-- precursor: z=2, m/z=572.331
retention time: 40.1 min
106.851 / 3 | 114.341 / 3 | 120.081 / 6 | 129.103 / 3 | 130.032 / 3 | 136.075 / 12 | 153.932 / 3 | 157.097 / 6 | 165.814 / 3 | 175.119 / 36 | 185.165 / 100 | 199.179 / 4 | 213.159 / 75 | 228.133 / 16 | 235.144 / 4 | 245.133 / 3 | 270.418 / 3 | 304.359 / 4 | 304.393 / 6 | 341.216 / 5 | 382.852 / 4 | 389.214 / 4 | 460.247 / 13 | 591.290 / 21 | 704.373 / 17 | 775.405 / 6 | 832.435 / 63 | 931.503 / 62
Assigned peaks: 129.103 int VG-CO | 157.097 int VG | 175.119 y1 | 185.165 a2 | 213.159 b2 | 228.133 int VGA | 245.133 int LM | 341.216 int LVGA | 389.214 y3 | 460.247 y4 | 591.290 y5 | 704.373 y6 | 775.405 y7 | 832.435 y8 | 931.503 y9
Assignment: VLVGALMAVDR - 0.99
Elemental formula: C50H90N14O14S; Monoisotopic mass: 1142.6482 Da; Matched intensity: 88%; Cleavages seen: 8 of 10; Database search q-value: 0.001; From protein: Sm protein B (PCOR1329_LOCUS43777, A0ABN9TZ84); Location: 28-38

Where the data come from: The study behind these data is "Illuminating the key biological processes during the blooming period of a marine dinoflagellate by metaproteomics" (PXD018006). Sample source (organism): Prorocentrum donghaiense. Recorded for this sample: material: cells (field phytoplankton); setting: coastal sea, dinoflagellate bloom area; extract: tryptic peptides, high-pH reversed-phase fraction. The protease used was trypsin. The fragmentation method was HCD, and the measurements were made on Q Exactive HF.